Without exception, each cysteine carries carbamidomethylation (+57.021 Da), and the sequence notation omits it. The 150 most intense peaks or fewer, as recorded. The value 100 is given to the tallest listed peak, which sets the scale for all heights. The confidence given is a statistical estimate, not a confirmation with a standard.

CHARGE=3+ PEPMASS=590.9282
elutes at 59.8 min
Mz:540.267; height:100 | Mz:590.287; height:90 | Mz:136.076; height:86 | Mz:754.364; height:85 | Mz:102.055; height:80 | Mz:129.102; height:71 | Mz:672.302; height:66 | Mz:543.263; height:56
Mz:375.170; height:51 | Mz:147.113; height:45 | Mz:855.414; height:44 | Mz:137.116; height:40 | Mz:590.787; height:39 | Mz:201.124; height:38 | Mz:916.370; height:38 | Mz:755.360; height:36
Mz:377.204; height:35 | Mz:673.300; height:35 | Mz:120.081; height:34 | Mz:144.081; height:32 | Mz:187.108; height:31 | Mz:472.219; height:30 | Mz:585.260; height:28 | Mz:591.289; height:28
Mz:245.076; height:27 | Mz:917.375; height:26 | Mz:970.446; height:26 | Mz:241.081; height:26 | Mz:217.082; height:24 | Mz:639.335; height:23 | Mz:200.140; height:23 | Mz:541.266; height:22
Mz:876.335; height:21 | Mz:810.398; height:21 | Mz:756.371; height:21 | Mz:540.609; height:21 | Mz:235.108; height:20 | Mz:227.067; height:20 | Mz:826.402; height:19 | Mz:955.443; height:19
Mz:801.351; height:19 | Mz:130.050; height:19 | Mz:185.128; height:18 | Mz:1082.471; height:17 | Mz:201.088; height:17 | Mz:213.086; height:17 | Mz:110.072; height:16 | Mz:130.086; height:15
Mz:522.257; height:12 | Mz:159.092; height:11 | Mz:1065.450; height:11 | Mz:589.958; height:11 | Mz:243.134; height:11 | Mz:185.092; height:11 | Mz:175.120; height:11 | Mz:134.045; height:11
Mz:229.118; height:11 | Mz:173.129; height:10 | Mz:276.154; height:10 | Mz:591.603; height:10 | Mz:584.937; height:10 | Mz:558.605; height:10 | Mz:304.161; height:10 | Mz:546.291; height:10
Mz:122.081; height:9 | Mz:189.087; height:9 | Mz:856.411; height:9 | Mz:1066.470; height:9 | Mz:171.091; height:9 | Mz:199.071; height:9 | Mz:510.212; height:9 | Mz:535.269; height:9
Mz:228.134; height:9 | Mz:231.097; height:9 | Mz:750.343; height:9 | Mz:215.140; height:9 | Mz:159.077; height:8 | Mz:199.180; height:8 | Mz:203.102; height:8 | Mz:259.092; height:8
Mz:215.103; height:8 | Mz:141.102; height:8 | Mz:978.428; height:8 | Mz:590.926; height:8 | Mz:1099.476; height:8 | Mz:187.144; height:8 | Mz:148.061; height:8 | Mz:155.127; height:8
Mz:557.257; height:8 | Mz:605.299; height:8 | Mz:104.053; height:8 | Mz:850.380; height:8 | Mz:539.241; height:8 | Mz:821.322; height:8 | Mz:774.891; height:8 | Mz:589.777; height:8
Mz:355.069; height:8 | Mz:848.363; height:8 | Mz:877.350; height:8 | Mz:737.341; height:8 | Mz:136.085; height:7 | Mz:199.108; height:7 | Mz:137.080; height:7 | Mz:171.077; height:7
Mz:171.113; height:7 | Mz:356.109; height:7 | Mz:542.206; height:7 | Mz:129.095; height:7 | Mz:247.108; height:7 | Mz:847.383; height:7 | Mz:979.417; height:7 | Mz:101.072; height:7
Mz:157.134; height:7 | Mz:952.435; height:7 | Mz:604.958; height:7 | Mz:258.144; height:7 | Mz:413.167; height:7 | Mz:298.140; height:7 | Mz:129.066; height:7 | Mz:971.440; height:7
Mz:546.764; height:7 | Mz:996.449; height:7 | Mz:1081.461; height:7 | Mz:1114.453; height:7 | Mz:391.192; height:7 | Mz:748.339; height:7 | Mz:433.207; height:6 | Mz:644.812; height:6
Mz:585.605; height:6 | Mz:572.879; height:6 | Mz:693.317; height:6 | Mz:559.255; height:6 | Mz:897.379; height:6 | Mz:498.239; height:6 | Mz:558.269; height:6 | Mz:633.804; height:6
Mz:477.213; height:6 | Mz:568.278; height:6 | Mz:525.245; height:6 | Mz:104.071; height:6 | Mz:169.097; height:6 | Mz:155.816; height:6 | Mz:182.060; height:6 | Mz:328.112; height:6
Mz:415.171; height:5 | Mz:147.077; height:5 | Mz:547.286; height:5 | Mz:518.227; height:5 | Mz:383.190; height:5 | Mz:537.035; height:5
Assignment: KMDPAEEDTN[+0.9840]VYTEK (99%)
Chemical formula: C74H115N17O31S
Theoretical neutral mass: 1769.7666 Da
Share of listed intensity explained: 55%
Organism: Homo sapiens
Observed mass: 1769.763 Da
Identified fragments:
540.267	y4
136.076	immonium Y
754.364	y6
102.055	immonium E
129.102	y1-H2O
672.302	b6
543.263	b5
375.170	b3
147.113	y1
855.414	y7
916.370	b8
377.204	y3
673.300	b6 M+1
187.108	internal N[+0.9840]V-CO
472.219	b4
585.260	precursor-NH3^3+
245.076	internal ED
917.375	b8 M+1
970.446	y8
241.081	internal EE-H2O
217.082	internal DT
639.335	y5
541.266	y4 M+1
227.067	internal ED-H2O
801.351	b7
1082.471	y9-NH3
201.088	internal AE
213.086	internal DP
130.086	y1-NH3
522.257	y4-H2O
185.092	internal DP-CO
276.154	y2
584.937	precursor-H2O^3+
189.087	internal DT-CO
856.411	y7 M+1
199.071	internal DT-H2O
231.097	internal TE
203.102	internal TE-CO
259.092	internal EE
215.103	internal N[+0.9840]V
141.102	internal PA-CO
590.926	precursor^3+
1099.476	y9
104.053	immonium M
737.341	y6-NH3
137.080	immonium Y M+1
542.206	internal PAEED
952.435	y8-H2O
258.144	y2-H2O
413.167	internal DPAE
298.140	internal PAE
971.440	y8 M+1
1081.461	y9-H2O
1114.453	b10-H2O
477.213	y8-NH3^2+
525.245	b5-H2O
169.097	internal PA

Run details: Species sampled: Homo sapiens. Sample conditions: material: prostate tissue, FFPE radical prostatectomy; extract: whole cell protein extract, FASP digest; method: super-SILAC spike-in, SAX fractionation, Q Exactive. Protease used: trypsin. Peptides were fragmented with HCD.